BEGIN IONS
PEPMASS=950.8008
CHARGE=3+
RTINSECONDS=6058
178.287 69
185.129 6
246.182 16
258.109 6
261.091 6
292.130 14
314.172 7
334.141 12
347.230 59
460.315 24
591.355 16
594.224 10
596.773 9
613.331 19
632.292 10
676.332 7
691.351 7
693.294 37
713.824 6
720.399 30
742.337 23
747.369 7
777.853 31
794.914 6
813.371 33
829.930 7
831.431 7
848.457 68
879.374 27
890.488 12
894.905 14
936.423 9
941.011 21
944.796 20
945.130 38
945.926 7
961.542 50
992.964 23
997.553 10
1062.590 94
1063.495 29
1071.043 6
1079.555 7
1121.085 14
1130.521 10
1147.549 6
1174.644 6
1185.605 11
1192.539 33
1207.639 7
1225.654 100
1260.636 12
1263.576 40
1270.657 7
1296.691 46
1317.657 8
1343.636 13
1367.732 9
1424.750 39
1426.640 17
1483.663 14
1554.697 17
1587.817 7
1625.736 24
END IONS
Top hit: FGEMEVWALEAYGAAYTLQEMLTVK
Posterior probability: 99%
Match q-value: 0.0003; Protein match: DNA-directed RNA polymerase subunit beta (rpoB, P0A8V4); Observed mass: 2849.381 Da; Residues the ladder does not order: F1-E3, M4-E5, A8-L9, V24-K25
Labelled peaks:
| m/z | ion |
|---|---|
| 185.129 | int. AL |
| 246.182 | y2 |
| 258.109 | int. QE |
| 261.091 | int. EM |
| 292.130 | int. AYG |
| 314.172 | int. ALE |
| 334.141 | b3 |
| 347.230 | y3 |
| 460.315 | y4 |
| 591.355 | y5 |
| 594.224 | b5 |
| 613.331 | y10++ |
| 693.294 | b6 |
| 720.399 | y6 |
| 829.930 | y15++ |
| 831.431 | y7-NH3 |
| 848.457 | y7 |
| 879.374 | b7 |
| 944.796 | parent-H2O+++ |
| 945.130 | parent-NH3+++ |
| 961.542 | y8 |
| 1062.590 | y9 |
| 1063.495 | b9 |
| 1071.043 | y19-NH3++ |
| 1079.555 | y19++ |
| 1192.539 | b10 |
| 1207.639 | y10-H2O |
| 1225.654 | y10 |
| 1263.576 | b11 |
| 1296.691 | y11 |
| 1343.636 | y24-NH3++ |
| 1367.732 | y12 |
| 1424.750 | y13 |
| 1426.640 | b12 |
| 1483.663 | b13 |
| 1554.697 | b14 |
| 1587.817 | y14 |
| 1625.736 | b15 |

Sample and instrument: The analysed material came from Escherichia coli. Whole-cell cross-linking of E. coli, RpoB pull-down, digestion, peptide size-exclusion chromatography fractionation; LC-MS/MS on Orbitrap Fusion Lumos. The sample: fraction: peptide SEC fraction 5. Digested with trypsin. The measurements used Orbitrap Fusion Lumos as the mass spectrometer and HCD for fragmentation.